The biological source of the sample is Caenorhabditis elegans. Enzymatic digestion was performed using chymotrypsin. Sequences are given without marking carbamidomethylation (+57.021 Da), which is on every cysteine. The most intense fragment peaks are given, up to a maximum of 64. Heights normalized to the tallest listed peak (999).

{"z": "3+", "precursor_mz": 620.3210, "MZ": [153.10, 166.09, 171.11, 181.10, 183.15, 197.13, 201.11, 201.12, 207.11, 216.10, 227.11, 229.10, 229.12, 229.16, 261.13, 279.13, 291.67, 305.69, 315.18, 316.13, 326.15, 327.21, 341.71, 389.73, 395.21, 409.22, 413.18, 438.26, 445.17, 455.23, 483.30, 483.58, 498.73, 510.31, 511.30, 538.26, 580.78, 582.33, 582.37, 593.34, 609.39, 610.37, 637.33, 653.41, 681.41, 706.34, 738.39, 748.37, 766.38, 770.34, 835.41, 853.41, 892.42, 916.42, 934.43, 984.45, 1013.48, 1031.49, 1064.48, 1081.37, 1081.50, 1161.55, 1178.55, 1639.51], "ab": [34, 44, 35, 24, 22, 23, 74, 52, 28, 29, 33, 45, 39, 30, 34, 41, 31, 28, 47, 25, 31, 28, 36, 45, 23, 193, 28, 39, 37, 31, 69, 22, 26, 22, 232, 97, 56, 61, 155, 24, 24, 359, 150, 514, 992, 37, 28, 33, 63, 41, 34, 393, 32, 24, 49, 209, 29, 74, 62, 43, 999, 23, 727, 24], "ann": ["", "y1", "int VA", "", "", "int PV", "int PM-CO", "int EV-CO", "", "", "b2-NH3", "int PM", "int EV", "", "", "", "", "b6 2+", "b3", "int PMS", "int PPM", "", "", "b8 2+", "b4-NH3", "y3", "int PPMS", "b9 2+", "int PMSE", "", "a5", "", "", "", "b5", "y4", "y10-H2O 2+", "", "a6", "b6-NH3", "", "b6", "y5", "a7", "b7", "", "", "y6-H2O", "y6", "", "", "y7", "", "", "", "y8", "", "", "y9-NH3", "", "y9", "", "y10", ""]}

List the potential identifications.
SRAPVVAPPMSEVESRF - almost certain, 99%